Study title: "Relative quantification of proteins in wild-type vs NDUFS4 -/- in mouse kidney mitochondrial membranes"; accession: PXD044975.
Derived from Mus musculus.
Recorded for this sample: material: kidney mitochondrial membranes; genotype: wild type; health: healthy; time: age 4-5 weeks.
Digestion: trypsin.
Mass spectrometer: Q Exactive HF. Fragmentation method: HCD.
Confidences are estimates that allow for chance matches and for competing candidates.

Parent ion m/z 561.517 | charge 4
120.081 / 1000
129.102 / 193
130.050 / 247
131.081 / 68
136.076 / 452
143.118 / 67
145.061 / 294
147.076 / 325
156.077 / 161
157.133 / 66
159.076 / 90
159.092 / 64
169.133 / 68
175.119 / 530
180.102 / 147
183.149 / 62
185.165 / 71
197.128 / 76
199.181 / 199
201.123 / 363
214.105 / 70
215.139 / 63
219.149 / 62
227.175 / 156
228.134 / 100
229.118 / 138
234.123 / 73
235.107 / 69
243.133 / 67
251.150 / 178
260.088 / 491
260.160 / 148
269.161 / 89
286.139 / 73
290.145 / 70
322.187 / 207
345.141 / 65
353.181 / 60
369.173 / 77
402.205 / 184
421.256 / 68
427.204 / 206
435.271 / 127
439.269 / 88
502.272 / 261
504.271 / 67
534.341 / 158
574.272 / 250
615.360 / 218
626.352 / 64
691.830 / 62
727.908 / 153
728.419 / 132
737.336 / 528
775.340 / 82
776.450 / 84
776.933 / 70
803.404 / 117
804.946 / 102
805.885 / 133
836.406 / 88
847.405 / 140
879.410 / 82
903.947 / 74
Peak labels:
- y1, 175.119
- y2, 290.145
- y3, 427.204
- y3(2+), 214.105
- y4, 574.272
- y5, 737.336
- y5(2+), 369.173
- y6, 836.406
- y10(2+), 691.830
- y12(2+), 805.885
- y13(2+), 879.410
- b2, 145.061
- b3, 260.088
- y13-64(2+), 847.405
- internal-LL-28, 199.181
- internal-DL-28, 201.123
- internal-LL, 227.175
- internal-DL, 229.118
- internal-GDL, 286.139
- imm F, 120.081
- imm Y, 136.076
Top hit: SGDLLM(+15.99)IDRENFVYFHDR
Confidence: 0.99
Close rivals: none
Mods: oxidation on M6
Monoisotopic mass: 2242.0477 Da
Explained intensity: 52%
Backbone bonds with an ion: 11 of 17
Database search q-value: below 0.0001
Precursor neutral mass: 2242.039 Da
Cleavage: one end was not made by the enzyme